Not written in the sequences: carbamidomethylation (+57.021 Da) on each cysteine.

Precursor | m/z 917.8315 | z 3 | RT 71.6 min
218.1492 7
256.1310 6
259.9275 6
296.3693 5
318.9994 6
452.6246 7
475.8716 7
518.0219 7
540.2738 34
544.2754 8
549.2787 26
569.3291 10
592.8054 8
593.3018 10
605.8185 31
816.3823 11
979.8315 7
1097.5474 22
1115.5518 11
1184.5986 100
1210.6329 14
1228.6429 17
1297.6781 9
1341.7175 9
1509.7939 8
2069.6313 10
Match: SPITGIADTGTTLLLLPSAINSAYYAK 0.90
Elemental formula: C125H203N29O40
Error: -0.6 ppm
Intensity explained: 61%
Bonds covered: 9 of 26
Observed mass: 2750.473 Da
Residues whose order the peaks leave open: S1-I6, A7-T12, P17-I20, N21-A23, A26-K27
Matched peaks: 218.1492 (y2), 256.1310 (PSA internal), 544.2754 (y4), 569.3291 (b6), 592.8054 (y11 2+), 593.3018 (y11 2+ isotope), 816.3823 (y7), 1097.5474 (b12-H2O), 1115.5518 (b12), 1184.5986 (y11), 1210.6329 (b13-H2O), 1228.6429 (b13), 1297.6781 (y12), 1341.7175 (b14)

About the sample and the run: Material from Fusarium graminearum was analysed. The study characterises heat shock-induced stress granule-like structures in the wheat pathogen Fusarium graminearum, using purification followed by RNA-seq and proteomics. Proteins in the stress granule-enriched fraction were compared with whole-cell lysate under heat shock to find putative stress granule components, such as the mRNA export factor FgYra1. The digesting enzyme was trypsin. Which instrument? Q Exactive.